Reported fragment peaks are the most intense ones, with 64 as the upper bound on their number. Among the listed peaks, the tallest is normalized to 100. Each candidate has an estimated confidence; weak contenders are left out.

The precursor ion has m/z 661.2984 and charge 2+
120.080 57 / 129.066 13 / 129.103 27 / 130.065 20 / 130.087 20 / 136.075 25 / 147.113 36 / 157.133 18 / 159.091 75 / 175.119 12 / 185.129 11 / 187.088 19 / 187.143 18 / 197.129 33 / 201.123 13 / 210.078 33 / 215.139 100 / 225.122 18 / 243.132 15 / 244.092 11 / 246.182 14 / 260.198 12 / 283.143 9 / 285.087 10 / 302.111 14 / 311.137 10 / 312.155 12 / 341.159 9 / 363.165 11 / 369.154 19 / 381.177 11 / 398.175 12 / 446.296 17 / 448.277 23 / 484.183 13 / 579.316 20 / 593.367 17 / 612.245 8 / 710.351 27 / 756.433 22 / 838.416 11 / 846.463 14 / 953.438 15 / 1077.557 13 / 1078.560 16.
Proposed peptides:
  (pyro)-QAWDQMMSTLK (0.99)
Formula: C57H88N14O18S2 | Monoisotopic mass: 1320.5842 Da | Matched intensity: 34% | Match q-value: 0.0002 | Protein: Myb-binding protein 1A (Mybbp1a, O35821) | Observed mass: 1320.582 Da
Peak labels:
129.103 → y1-18
130.087 → y1-17
147.113 → y1
159.091 → W immonium
260.198 → y2
341.159 → a3
369.154 → b3
448.277 → y4
484.183 → b4
579.316 → y5
612.245 → b5
710.351 → y6
838.416 → y7
953.438 → y8
Probably co-isolated: ELSSFYFSIVK/2 at m/z 660.35, with b2 243.132, y2 246.182, y4 446.296, y5 593.367, y6 756.433, y9 1077.557

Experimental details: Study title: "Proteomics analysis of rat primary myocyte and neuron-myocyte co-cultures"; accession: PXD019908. Species sampled: Rattus norvegicus. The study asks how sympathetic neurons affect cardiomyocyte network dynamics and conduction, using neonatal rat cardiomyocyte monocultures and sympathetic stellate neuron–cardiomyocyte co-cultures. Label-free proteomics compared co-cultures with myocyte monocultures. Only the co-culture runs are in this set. Cell lysates run briefly into SDS-PAGE, in-gel reduction, alkylation and trypsin digestion; nanoLC on 50 cm C18 column with 2 h gradient, Q Exactive label-free DDA. The sample: material: neonatal cardiomyocyte and sympathetic neuron co-culture cells; treatment: co-culture with sympathetic stellate neurons. The protease here was trypsin. The measurements were made on Q Exactive.